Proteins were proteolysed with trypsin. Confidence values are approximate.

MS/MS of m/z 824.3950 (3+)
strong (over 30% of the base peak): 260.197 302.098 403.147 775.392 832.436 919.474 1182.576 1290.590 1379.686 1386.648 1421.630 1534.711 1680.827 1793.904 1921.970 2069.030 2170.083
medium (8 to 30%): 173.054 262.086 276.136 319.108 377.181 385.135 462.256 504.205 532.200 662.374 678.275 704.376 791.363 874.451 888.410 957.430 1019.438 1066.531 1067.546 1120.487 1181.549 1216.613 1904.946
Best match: DGETFQLMGLYGREPDLSSDIK
Certainty: near certain, 99%
PTMs: none | Molecular formula: C107H167N27O38S | Theoretical neutral mass: 2470.1686 Da | Mass error: -2.2 ppm
Marked peaks: y2 = 260.197, y4 = 462.256, y6 = 662.374, y8 = 874.451, y11 = 1216.613, y12 = 1379.686, y14++ = 775.392, y15 = 1680.827, y16 = 1793.904, y17 = 1921.970, y18 = 2069.030, y19 = 2170.083, b2 = 173.054, b3 = 302.098, b4 = 403.147, b6 = 678.275, b7 = 791.363, y17-NH3 = 1904.946, b4-H2O = 385.135, b5-H2O = 532.200, internal-FQ = 276.136, internal-TFQ = 377.181